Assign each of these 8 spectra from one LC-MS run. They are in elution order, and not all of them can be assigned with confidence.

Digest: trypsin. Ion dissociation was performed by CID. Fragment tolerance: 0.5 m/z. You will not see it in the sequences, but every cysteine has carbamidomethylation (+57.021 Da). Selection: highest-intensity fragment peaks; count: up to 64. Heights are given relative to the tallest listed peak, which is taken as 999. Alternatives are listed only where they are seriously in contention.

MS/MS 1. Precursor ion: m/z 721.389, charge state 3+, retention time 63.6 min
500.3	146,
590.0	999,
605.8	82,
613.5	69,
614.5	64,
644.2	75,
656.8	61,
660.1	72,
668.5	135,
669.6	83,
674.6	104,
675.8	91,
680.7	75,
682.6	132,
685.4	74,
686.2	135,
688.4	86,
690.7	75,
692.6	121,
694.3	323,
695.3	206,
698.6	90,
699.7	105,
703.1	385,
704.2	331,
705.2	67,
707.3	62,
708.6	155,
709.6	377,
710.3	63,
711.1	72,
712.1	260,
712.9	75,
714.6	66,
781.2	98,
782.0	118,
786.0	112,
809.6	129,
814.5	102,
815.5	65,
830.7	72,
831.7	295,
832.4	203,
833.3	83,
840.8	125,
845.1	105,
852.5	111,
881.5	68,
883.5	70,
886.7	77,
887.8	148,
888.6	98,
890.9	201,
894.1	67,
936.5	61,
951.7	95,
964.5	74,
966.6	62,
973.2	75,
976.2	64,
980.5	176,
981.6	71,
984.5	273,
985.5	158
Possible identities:
  VMVGLPTTGGAPPVAPVEEAAKA: 35%
  something else: 65%
Measured neutral mass: 2161.145 Da
Peak labels: 500.3 -> b5; 590.0 -> y12++ or b13++; 682.6 -> y15++; 698.6 -> b7; 814.5 -> y8; 815.5 -> y8 isotope; 984.5 -> y10 or b11

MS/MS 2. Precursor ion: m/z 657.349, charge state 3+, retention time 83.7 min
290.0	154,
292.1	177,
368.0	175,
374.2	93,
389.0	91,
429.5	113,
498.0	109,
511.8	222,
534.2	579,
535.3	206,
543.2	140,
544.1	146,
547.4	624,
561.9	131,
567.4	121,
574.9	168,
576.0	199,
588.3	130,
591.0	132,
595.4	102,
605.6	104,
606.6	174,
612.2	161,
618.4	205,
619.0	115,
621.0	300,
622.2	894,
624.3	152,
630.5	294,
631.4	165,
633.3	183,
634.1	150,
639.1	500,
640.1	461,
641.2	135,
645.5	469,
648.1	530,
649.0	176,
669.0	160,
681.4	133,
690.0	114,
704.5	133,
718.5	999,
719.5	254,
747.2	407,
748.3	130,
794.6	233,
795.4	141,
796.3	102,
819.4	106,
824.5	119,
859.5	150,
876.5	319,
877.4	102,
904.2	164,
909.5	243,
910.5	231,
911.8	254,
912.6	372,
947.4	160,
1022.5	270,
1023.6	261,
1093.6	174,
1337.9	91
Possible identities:
  VPEIEIIDIAENVCNLK at M+1: 99%
Monoisotopic mass: 1968.0238 Da; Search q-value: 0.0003; Measured neutral mass: 1969.025 Da (M+1 peak)
Peak labels: 374.2 -> y3; 511.8 -> b9++; 534.2 -> y4; 535.3 -> y4 isotope; 547.4 -> b10++; 588.3 -> y10++; 633.3 -> y5; 669.0 -> b12++; 681.4 -> b6; 718.5 -> b13++; 747.2 -> y6; 748.3 -> y6 isotope; 794.6 -> b7; 795.4 -> b7 isotope; 876.5 -> y7; 877.4 -> y7 isotope; 909.5 -> b8; 947.4 -> y8; 1022.5 -> b9; 1093.6 -> b10

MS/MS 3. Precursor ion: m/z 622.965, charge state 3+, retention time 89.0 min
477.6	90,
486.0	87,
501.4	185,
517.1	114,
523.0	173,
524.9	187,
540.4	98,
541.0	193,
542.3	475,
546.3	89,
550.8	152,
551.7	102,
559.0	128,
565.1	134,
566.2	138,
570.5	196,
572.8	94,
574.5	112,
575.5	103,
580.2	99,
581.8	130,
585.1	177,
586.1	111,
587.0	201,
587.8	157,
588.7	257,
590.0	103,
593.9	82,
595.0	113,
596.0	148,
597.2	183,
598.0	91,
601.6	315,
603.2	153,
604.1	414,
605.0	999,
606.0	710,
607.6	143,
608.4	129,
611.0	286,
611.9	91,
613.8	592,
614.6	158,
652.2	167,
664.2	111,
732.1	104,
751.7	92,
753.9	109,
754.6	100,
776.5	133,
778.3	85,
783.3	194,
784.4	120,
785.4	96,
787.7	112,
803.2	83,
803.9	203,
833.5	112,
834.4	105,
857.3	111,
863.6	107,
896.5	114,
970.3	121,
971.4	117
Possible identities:
  NDCDPALAILMEYVNK at M+1: 85%
  something else: 15%
Monoisotopic mass: 1864.8699 Da; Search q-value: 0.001; Measured neutral mass: 1865.873 Da (M+1 peak)
Peak labels: 523.0 -> y4; 542.3 -> b10++; 597.2 -> y10++; 652.2 -> y5; 753.9 -> b13++; 783.3 -> y6; 784.4 -> y6 isotope; 803.2 -> b14++; 857.3 -> b8; 970.3 -> b9

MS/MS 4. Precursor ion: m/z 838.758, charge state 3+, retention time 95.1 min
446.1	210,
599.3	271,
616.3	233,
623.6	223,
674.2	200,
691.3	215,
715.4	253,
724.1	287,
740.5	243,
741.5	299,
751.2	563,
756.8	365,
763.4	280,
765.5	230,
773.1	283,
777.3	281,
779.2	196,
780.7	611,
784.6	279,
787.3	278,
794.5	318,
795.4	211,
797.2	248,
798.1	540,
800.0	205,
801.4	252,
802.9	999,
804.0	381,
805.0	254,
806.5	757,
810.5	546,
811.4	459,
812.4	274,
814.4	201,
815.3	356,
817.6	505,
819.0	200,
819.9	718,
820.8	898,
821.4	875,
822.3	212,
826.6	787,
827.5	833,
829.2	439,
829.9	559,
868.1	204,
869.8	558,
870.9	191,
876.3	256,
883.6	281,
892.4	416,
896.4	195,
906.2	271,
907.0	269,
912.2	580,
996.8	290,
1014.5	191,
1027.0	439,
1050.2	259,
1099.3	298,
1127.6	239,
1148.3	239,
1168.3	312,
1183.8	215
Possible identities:
  IFSGTANPSLAQEIASYM[Oxidation]GLELGK at M+1: 85%
  something else: 15%
Monoisotopic mass: 2512.2519 Da; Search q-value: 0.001; Measured neutral mass: 2513.252 Da (M+1 peak)
Peak labels: 446.1 -> y4; 599.3 -> y11++ or y6-NH3; 616.3 -> y6; 674.2 -> b7-NH3; 691.3 -> b7; 715.4 -> b14++; 751.2 -> b15++; 763.4 -> y7 or y14++; 794.5 -> b16++; 819.9 -> y15++; 876.3 -> b17++; 912.2 -> y17++; 1099.3 -> b21++

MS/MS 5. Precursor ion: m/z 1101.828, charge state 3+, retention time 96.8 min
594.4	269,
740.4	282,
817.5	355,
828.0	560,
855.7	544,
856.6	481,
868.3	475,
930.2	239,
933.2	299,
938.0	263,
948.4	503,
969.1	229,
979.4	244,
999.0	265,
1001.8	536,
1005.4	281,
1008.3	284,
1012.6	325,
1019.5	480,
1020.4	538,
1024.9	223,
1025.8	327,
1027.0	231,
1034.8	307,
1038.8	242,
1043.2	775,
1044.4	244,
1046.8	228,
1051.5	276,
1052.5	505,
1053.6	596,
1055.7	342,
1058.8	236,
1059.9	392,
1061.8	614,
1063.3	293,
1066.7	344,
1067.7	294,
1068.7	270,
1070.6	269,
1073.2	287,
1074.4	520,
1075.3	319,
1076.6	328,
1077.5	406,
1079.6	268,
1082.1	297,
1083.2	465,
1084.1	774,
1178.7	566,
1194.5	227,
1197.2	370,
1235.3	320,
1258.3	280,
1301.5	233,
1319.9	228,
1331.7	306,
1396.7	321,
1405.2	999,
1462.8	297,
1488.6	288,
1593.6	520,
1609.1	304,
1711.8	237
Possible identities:
  MSFEPQDLN[Deamidated]GDTSGLGPFELDALQDWEYK: 65%
  something else: 35%
Measured neutral mass: 3302.462 Da
Peak labels: 740.4 -> y5; 855.7 -> y14++; 868.3 -> y6; 948.4 -> b8; 1012.6 -> b19++; 1034.8 -> y18++; 1052.5 -> y8; 1059.9 -> b20-H2O++; 1063.3 -> b9; 1178.7 -> y21++; 1235.3 -> b11 or y22++; 1405.2 -> y25++; 1488.6 -> b27-H2O++; 1593.6 -> b15

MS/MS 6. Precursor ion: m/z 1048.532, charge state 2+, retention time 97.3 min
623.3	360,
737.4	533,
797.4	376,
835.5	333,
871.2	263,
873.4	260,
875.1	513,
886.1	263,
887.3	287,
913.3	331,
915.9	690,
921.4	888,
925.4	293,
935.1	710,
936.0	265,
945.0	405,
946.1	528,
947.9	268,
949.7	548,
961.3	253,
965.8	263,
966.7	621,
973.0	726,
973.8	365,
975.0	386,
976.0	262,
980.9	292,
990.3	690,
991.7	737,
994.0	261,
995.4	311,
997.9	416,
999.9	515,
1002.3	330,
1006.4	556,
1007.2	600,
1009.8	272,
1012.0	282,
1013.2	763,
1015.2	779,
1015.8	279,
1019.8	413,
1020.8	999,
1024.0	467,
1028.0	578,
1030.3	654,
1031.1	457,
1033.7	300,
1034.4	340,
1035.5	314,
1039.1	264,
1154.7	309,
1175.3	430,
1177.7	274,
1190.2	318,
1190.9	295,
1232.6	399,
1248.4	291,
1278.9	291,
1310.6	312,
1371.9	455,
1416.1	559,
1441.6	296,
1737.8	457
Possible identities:
  LN[Deamidated]TDVLEEFLALNYTSPR: 25%
  something else: 75%
Measured neutral mass: 2095.049 Da
Peak labels: 623.3 -> y5; 737.4 -> y6; 887.3 -> a8; 921.4 -> y8; 925.4 -> y16-H2O++; 1034.4 -> y9; 1175.3 -> b10; 1310.6 -> y11; 1737.8 -> b15

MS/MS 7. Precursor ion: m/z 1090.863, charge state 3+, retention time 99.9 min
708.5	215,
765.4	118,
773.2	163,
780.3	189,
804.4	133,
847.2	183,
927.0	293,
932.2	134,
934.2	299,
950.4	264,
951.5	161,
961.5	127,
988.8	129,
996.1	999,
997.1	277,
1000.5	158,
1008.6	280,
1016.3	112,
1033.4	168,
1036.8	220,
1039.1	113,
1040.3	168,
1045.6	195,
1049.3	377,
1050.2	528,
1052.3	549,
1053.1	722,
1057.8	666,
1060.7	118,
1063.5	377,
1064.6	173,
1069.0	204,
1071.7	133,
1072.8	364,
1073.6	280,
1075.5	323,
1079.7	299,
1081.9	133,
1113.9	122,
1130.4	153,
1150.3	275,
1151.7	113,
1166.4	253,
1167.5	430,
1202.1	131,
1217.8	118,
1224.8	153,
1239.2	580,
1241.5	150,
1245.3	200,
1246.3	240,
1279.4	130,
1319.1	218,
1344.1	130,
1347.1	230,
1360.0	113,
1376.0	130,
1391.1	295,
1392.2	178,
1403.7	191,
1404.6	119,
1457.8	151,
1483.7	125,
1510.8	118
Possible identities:
  LAGFTPFLSAVDALNQCNAISEGIM[Oxidation]TDELR at M+1: 80%
  LAGFTPFLSAVDALN[Deamidated]QCNAISEGIM[Oxidation]TDELR: 5%
  something else: 15%
Measured neutral mass: 3269.567 Da (M+1 peak)
Peak labels under the best match: 780.3 -> y6; 934.2 -> y16++ or b9; 950.4 -> y8; 951.5 -> y8 isotope; 996.1 -> b19++; 1052.3 -> b20++; 1166.4 -> y10; 1279.4 -> y11; 1319.1 -> b25++; 1403.7 -> b14; 1404.6 -> b14 isotope

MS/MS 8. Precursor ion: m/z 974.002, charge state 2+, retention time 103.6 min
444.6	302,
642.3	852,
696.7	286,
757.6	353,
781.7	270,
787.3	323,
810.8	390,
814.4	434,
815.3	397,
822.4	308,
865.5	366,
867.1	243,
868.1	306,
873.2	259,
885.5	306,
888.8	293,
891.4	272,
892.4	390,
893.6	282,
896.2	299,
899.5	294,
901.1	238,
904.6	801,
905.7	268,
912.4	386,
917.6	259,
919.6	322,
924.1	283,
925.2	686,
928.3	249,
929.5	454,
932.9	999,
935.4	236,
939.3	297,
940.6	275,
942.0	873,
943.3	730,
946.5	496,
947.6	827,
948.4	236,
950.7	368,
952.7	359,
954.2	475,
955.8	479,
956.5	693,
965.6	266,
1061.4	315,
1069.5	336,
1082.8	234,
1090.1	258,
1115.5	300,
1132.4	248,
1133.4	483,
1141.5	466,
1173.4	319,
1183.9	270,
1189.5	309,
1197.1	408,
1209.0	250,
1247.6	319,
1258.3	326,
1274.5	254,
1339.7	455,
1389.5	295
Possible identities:
  DMVDVLLQFAGDPGLEVK at M+1: 40%
  HILMIYDDMGLSNGVLR: 15%
  something else: 45%
Measured neutral mass: 1945.989 Da (M+1 peak)
Peak labels under the best match: 642.3 -> y6; 757.6 -> y7; 814.4 -> y8; 885.5 -> y9; 896.2 -> b8-H2O; 1061.4 -> b9; 1132.4 -> b10; 1189.5 -> b11